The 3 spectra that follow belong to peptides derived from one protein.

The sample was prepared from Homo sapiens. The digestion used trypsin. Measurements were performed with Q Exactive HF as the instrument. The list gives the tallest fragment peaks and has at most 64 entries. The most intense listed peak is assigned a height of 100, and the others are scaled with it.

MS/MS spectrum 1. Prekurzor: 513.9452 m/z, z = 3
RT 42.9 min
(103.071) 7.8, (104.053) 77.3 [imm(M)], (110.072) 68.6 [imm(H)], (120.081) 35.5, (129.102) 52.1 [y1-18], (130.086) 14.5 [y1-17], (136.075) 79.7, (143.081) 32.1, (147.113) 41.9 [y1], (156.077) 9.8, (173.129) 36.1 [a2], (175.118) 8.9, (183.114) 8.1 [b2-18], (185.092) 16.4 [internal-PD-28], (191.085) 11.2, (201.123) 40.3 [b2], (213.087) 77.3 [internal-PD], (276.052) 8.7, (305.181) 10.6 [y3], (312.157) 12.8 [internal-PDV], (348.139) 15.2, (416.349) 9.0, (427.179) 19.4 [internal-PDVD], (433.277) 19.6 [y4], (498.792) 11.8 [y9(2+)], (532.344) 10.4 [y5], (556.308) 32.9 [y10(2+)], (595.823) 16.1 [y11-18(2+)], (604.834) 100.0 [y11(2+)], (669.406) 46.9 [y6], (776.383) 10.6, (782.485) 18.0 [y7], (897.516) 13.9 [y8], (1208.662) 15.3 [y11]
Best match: ISMPDVDLHVKGTK
Chance of being right: 99%
Could also be: none in contention

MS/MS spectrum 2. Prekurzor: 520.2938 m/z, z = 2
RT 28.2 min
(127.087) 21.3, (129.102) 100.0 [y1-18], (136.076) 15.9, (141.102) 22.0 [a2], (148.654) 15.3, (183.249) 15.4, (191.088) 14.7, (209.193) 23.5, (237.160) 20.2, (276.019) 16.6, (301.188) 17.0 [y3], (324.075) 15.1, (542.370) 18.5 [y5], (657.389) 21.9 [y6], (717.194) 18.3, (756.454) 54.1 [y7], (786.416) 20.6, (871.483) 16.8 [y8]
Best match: APDVDIKGPK
Chance of being right: 95%
Could also be: GPEVDIKGPK (5%)

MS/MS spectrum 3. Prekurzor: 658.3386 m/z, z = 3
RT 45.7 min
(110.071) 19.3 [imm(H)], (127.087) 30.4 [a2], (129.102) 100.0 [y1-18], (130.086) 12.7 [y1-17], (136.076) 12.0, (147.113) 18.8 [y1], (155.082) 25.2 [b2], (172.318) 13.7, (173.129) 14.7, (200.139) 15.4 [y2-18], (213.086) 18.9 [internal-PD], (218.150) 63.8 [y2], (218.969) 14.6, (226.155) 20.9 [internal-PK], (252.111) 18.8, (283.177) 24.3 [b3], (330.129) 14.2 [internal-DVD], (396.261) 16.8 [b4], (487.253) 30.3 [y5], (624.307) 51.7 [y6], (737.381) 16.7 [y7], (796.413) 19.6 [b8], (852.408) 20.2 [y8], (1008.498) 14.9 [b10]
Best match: GPKIDVDAPDIDIHGPDAK
Chance of being right: 99%
Could also be: none in contention

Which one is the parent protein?
Neuroblast differentiation-associated protein AHNAK (AHNAK, Q09666).